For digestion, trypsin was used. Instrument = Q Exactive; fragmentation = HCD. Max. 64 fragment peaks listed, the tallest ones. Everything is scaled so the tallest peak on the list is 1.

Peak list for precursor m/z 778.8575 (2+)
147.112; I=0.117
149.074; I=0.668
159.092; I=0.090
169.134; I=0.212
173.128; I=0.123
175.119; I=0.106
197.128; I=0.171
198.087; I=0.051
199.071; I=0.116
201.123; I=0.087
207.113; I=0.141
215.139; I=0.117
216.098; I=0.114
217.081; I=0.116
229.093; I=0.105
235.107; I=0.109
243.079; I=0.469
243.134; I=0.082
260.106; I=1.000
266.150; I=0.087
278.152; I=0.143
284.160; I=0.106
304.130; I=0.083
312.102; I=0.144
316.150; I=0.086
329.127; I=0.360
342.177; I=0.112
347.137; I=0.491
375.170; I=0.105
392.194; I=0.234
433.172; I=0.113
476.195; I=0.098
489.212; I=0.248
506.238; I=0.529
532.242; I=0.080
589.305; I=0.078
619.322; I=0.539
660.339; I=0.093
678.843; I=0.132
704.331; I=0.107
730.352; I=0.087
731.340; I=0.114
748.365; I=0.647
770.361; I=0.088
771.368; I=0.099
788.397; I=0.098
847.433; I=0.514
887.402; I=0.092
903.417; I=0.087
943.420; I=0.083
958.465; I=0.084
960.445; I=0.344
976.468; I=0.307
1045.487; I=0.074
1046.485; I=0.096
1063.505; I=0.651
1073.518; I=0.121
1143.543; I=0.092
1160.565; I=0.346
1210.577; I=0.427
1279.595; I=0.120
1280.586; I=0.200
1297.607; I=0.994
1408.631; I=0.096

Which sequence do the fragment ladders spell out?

The uncharged mass of the precursor at m/z 778.8575 (2+) is 1555.700 Da.

The y series goes from the C-terminus, and its starting value is water plus a proton (19.018):
y1 147.112: +128.094 = K
y2 278.152: +131.040 = M
y3 392.194: +114.042 = N
y4 506.238: +114.044 = N
y5 619.322: +113.084 = L/I
y6 748.365: +129.043 = E
y7 847.433: +99.068 = V
y8 976.468: +129.035 = E
y9 1063.505: +87.037 = S
y10 1210.577: +147.072 = F
y11 1297.607: +87.030 = S
Difference between MH+ and the last y ion: 259.10 = possibly C + R, or M + Q

The b series goes from the N-terminus, and its starting value is a proton (1.007):
b2 260.106: +259.099 = possibly C + R, or M + Q
b3 347.137: +87.031 = S

These steps get as far as (259.099 Da)SFSEVELNNMK, leaving the gaps open. Any L could be I.

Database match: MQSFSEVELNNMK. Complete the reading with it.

The gap of 259.099 is MQ, calculated 259.099.
Calculated mass 1555.701 Da; observed 1555.700 Da.

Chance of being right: 0.99
Ions assigned: 147.112 -> y1, 278.152 -> y2, 392.194 -> y3, 506.238 -> y4, 619.322 -> y5, 748.365 -> y6, 847.433 -> y7, 976.468 -> y8, 1063.505 -> y9, 1210.577 -> y10, 1297.607 -> y11, 260.106 -> b2, 347.137 -> b3, 375.170 -> y3-NH3, 489.212 -> y4-NH3, 730.352 -> y6-H2O, 731.340 -> y6-NH3, 958.465 -> y8-H2O, 1045.487 -> y9-H2O, 1046.485 -> y9-NH3, 1279.595 -> y11-H2O, 1280.586 -> y11-NH3, 1408.631 -> y12-NH3, 704.331 -> y12-H2O++, 243.079 -> b2-NH3, 329.127 -> b3-H2O, 476.195 -> b4-H2O, 198.087 -> int QS-H2O, 199.071 -> int SE-H2O, 207.113 -> int SF-CO, 215.139 -> int EL-CO, 216.098 -> int QS, 217.081 -> int SE, 229.093 -> int NN, 235.107 -> int SF, 243.134 -> int EL, 316.150 -> int SEV, 342.177 -> int LNN